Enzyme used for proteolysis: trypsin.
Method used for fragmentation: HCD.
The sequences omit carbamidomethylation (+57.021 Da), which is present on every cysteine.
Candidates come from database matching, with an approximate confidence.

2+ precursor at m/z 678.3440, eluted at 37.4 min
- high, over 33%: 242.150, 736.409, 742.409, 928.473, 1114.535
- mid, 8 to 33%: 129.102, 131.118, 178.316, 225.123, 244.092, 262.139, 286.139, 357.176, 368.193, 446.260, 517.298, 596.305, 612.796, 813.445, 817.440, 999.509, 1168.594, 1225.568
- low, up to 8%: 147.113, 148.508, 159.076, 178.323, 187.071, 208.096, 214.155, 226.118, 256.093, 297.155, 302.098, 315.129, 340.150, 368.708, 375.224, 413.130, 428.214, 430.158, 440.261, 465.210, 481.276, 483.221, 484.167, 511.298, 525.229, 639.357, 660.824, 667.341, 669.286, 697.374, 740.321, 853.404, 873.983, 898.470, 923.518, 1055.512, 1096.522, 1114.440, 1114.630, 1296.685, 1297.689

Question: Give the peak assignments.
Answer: 147.113: y1 | 262.139: y2 | 375.224: y3 | 446.260: y4 | 517.298: y5 | 742.409: y7 | 813.445: y8 | 928.473: y9 | 999.509: y10 | 1114.535: y11 | 242.150: b2 | 357.176: b3 | 428.214: b4 | 129.102: y1-H2O | 1096.522: y11-H2O | 1225.568: y12-NH3 | 612.796: y12-H2O^2 | 225.123: b2-NH3 | 340.150: b3-NH3 | 525.229: b5-H2O | 214.155: a2 | 159.076: int(DA-CO) | 187.071: int(DA) | 226.118: int(PQ) | 244.092: int(QD) | 297.155: int(APQ) | 302.098: int(DAD) | 315.129: int(QDA) | 368.193: int(APQA) | 430.158: int(QDAD) | 481.276: int(PQAAI) | 596.305: int(PQAAID)

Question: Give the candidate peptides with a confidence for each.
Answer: LQDADAPQAAIDK [0.99]

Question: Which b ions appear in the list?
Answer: b2, b3 and b4.